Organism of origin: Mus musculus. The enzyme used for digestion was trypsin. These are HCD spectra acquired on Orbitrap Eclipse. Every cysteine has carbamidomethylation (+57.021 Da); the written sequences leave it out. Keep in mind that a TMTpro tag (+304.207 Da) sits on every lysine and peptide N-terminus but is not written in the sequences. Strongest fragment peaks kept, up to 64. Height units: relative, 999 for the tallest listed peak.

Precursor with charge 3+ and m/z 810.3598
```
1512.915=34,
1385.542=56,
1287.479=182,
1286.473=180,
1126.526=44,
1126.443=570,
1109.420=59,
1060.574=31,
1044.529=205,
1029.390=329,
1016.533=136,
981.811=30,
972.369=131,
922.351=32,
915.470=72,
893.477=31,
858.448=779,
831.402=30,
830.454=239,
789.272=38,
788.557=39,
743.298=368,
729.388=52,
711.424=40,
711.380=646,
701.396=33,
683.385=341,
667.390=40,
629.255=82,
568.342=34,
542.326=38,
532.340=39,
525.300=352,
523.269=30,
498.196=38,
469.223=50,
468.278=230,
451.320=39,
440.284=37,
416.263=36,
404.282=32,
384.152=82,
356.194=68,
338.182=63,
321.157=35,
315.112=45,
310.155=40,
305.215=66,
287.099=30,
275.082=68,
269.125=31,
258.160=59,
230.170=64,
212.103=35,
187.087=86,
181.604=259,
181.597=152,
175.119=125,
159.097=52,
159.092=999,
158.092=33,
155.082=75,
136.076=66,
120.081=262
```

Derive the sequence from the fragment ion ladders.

Precursor record: m/z 810.3598 | charge 3+ | neutral mass 2428.058 Da.

y series | from C-terminus | start H2O + H+ (19.018):
y1 175.119: +156.101 = R
y2 338.182: +163.063 = Y
y3 469.223: +131.041 = M
y4 629.255: +160.032 = C(+57.02)
y5 743.298: +114.043 = N
y? 972.369: +229.071 = a gap consistent with D + N
y? 1029.390: +57.021 = G
y? 1126.443: +97.053 = P
y? 1286.473: +160.030 = C(+57.02)
y? 1385.542: +99.069 = V
Remainder from the last y ion to MH+: 1043.52 = a gap that this step does not resolve

Stepping through the b ions from the N-terminus, beginning from a proton (1.007):
b1 468.278: +467.271 = Y with the terminal +304.21
b2 525.300: +57.022 = G
b3 711.380: +186.080 = W
b4 858.448: +147.068 = F
b5 1044.529: +186.081 = W

These steps get as far as YGWFWVCPG[gap 229.071]NCMYR, leaving the gaps open.

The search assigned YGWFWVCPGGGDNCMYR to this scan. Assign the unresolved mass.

229.071 Da is GGD, whose residues add up to 229.070.
Whole peptide: calculated 2428.051 Da, measured 2428.058.

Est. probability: 0.99
Peak identities:
| m/z | ion |
|---|---|
| 175.119 | y1 |
| 338.182 | y2 |
| 469.223 | y3 |
| 629.255 | y4 |
| 743.298 | y5 |
| 972.369 | y8 |
| 1029.390 | y9 |
| 1126.443 | y10 |
| 1286.473 | y11 |
| 1385.542 | y12 |
| 468.278 | b1 |
| 525.300 | b2 |
| 711.380 | b3 |
| 858.448 | b4 |
| 1044.529 | b5 |
| 158.092 | y1-NH3 |
| 321.157 | y2-NH3 |
| 1109.420 | y10-NH3 |
| 440.284 | a1 |
| 683.385 | a3 |
| 830.454 | a4 |
| 1016.533 | a5 |
| 155.082 | internal PG |
| 212.103 | internal PGG |
| 269.125 | internal PGGG |
| 275.082 | internal NC |
| 287.099 | internal GDN |
| 315.112 | internal CPG |
| 384.152 | internal PGGGD |
| 498.196 | internal PGGGDN |
| 120.081 | F immonium |
| 136.076 | Y immonium |
| 159.092 | W immonium |
| 305.215 | tag ion |
| 1287.479 | y11 iso1 |